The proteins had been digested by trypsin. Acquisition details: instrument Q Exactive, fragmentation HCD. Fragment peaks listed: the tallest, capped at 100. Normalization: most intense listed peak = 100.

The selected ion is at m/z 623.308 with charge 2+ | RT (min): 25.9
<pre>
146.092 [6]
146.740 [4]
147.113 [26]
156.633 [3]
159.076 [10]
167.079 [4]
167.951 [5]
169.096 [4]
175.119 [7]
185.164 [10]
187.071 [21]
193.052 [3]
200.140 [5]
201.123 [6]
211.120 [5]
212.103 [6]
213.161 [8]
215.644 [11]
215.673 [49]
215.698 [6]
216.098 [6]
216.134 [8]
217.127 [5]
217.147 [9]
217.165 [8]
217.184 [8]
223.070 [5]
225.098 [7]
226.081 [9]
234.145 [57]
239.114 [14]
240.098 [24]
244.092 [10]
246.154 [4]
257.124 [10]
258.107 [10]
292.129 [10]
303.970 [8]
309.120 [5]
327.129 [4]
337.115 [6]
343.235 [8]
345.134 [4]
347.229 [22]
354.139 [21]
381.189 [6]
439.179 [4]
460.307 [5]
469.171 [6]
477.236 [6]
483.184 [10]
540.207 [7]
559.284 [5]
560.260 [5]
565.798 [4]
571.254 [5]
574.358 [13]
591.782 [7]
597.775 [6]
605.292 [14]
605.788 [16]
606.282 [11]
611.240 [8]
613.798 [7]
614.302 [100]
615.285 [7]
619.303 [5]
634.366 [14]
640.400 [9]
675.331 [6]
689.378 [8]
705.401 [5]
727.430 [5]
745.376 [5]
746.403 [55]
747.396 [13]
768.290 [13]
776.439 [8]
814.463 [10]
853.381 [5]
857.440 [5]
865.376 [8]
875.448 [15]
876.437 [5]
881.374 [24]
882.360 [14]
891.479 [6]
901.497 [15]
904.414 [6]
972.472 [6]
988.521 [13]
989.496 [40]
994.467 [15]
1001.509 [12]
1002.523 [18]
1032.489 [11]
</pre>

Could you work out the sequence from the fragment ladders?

At charge 2+, a precursor m/z of 623.308 gives a neutral mass of 1244.601 Da.

The y ions, taken from the C-terminus, build up from water plus a proton (19.018):
y1 147.113: +128.095 = K
y2 234.145: +87.032 = S
y3 347.229: +113.084 = L/I
y4 460.307: +113.078 = L/I
y5 574.358: +114.051 = N
y6 689.378: +115.020 = D
y7 746.403: +57.025 = G
y8 875.448: +129.045 = E
y9 989.496: +114.048 = N
From the last y ion to the whole peptide (MH+): 256.11 = maybe Q + Q

These singly charged ions give only part of the sequence: [256.11 Da]NEGDNLLSK. L stands for leucine or isoleucine, which have the same mass.

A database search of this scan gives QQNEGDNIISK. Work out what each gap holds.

The gap of 256.11 is QQ, calculated 256.117.
Total: 1244.600 Da calculated, 1244.601 Da from the precursor.

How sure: almost certain, 99%
Peak labels: 147.11 [y1], 234.15 [y2], 347.23 [y3], 460.31 [y4], 574.36 [y5], 689.38 [y6], 746.40 [y7], 875.45 [y8], 989.50 [y9], 257.12 [b2], 216.13 [y2-H2O], 857.44 [y8-H2O], 972.47 [y9-NH3], 239.11 [b2-H2O], 240.10 [b2-NH3], 354.14 [b3-NH3], 483.18 [b4-NH3], 540.21 [b5-NH3], 768.29 [b7-H2O], 881.37 [b8-H2O], 882.36 [b8-NH3], 994.47 [b9-H2O], 614.30 [prec-H2O++], 159.08 [int. EG-CO], 187.07 [int. EG], 201.12 [int. IS], 216.10 [int. NE-CO], 226.08 [int. NE-H2O], 244.09 [int. NE]